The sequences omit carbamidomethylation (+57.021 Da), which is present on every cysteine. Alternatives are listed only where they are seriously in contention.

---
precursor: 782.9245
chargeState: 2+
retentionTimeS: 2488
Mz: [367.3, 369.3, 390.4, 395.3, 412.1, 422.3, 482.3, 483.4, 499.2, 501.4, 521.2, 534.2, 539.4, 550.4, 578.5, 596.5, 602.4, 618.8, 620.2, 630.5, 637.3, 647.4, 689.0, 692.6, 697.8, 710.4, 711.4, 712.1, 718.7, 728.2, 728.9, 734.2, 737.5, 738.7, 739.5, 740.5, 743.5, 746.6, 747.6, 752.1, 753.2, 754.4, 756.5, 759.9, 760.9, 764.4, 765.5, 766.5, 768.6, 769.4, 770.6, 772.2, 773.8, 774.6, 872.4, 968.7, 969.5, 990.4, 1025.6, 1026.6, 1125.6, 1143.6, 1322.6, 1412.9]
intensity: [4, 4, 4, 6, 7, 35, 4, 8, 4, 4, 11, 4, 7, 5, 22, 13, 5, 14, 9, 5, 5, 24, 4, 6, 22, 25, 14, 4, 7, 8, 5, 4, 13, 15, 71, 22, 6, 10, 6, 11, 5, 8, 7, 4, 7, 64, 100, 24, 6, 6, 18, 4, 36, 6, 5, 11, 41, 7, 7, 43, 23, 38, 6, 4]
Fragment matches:
- y4, 422.3
- y6, 550.4
- y11, 969.5
- y12, 1026.6
- y14 2+, 618.8
- y15 2+, 647.4
- y16 2+, 697.8
- y17 2+, 754.4
- b6, 539.4
- b7, 596.5
- b14, 1143.6
- b17, 1412.9
- b7-H2O, 578.5
- precursor-H2O 2+, 773.8
Likeliest peptide: GLTGPIGPPGPAGAPGDK(+6) (prob. 99%)
PTMs: a heavy SILAC label on K18
Calculated monoisotopic mass: 1563.8352 Da
Error: -0.5 ppm
Share of listed intensity explained: 33%
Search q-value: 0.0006
Species: Mus musculus

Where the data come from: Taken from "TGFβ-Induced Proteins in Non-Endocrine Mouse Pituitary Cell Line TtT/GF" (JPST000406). The sample is from Mus musculus. Enzymatic digestion was performed using trypsin. Instrument used: LTQ Orbitrap. MS2 resolution: low (0.5 m/z tolerance).